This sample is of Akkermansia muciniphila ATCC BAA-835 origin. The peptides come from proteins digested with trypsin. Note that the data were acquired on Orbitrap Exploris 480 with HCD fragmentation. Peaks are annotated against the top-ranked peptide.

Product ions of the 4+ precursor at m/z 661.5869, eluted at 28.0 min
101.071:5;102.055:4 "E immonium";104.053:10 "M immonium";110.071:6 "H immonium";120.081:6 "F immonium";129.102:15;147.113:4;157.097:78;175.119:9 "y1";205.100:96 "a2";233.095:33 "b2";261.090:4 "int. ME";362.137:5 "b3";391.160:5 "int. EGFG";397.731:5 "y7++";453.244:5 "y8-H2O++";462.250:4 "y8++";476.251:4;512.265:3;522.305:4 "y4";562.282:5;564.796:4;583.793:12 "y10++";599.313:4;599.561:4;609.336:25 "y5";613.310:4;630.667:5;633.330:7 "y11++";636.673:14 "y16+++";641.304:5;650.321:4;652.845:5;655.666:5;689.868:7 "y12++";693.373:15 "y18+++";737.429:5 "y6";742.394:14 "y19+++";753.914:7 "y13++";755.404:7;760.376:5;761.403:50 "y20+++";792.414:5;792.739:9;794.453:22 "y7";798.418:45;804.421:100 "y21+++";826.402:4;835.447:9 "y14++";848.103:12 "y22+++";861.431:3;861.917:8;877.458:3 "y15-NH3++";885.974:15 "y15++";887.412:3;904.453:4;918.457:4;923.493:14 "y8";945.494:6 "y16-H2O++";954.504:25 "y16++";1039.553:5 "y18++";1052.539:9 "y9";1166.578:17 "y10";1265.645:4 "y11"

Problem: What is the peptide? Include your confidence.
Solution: TMEGFGIHTYKLVNEEGKSTFVR 99%

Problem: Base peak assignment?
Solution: At m/z 804.421: y21+++, corresponding to the last 21 residues (EGFGIHTYKLVNEEGKSTFVR), charge 3+.

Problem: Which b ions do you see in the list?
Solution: b2 and b3.

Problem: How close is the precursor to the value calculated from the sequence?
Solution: A theoretical m/z of 661.5863 puts the error at +0.8 ppm.

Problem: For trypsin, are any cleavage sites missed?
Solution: The missed-cleavage count is 2, with no cut after K11 and K18.